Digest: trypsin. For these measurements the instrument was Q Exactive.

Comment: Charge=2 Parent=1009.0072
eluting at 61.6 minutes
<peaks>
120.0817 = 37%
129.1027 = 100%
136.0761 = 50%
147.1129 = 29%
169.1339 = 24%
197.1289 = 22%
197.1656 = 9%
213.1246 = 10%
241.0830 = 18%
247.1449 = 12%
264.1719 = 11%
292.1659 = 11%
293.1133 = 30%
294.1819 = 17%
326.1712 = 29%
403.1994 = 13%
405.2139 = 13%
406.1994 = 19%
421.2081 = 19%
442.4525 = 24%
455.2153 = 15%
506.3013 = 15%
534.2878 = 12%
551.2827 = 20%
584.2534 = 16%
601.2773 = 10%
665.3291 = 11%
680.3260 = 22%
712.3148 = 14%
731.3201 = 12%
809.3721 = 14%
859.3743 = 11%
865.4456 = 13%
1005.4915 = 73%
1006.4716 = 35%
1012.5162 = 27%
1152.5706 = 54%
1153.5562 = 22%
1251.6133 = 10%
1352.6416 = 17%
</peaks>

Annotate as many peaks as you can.
147.1129 [y1 +K], 294.1819 [y2 +F], 551.2827 [y4 +EQ], 680.3260 [y5 +E], 809.3721 [y6 +E], 1005.4915 [y8 +PV], 1152.5706 [y9 +F], 1251.6133 [y10 +V], 292.1659 [b2 +KY], 421.2081 [b3 +E], 534.2878 [b4 +L], 665.3291 [b5 +M], 865.4456 [b7 +TV], 1012.5162 [b8 +F], 129.1027 [y1-H2O], 405.2139 [y3-NH3], 403.1994 [b3-H2O], 264.1719 [a2], 506.3013 [a4], 169.1339 [int PV-CO], 197.1289 [int PV], 247.1449 [int VF], 293.1133 [int YE], 326.1712 [int PVE], 406.1994 [int YEL], 455.2153 [int PVEE], 584.2534 [int PVEEE], 712.3148 [int PVEEEQ], 120.0817 [F immonium], 136.0761 [Y immonium]

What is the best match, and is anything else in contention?
KYELMTVFPVEEEQFK (prob. 0.99)